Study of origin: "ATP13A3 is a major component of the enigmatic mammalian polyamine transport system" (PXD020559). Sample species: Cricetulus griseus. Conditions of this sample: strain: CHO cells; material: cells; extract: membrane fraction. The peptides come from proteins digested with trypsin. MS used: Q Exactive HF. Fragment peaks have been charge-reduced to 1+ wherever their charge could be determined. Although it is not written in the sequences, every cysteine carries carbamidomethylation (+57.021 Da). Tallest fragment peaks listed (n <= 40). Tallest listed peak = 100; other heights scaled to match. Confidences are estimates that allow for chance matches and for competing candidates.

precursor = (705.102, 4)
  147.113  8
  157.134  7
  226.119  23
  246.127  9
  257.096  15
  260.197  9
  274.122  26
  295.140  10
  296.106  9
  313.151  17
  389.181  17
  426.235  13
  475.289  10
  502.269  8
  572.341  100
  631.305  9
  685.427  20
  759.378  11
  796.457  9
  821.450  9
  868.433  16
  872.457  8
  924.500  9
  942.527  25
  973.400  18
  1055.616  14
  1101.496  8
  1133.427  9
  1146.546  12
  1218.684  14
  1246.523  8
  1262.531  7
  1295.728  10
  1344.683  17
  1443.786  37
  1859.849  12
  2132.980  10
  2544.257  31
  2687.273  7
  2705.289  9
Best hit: LCYNSDHENLKPQYLEQLPSQLK, confident
Molecular formula: C124H193N33O40S
Theoretical neutral mass: 2816.3803 Da
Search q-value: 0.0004
Peak labels:
147.113	y1
260.197	y2
475.289	y4
572.341	y5
685.427	y6
942.527	y8
1055.616	y9
1218.684	y10
1443.786	y12
2544.257	y21
274.122	b2
1133.427	b9
1246.523	b10
2132.980	b17
796.457	y7-NH3
2687.273	y22-NH3
246.127	a2
226.119	int. PQ
295.140	int. PSQ-H2O
313.151	int. PSQ
389.181	int. PQY
426.235	int. QLPS
502.269	int. PQYL
631.305	int. PQYLE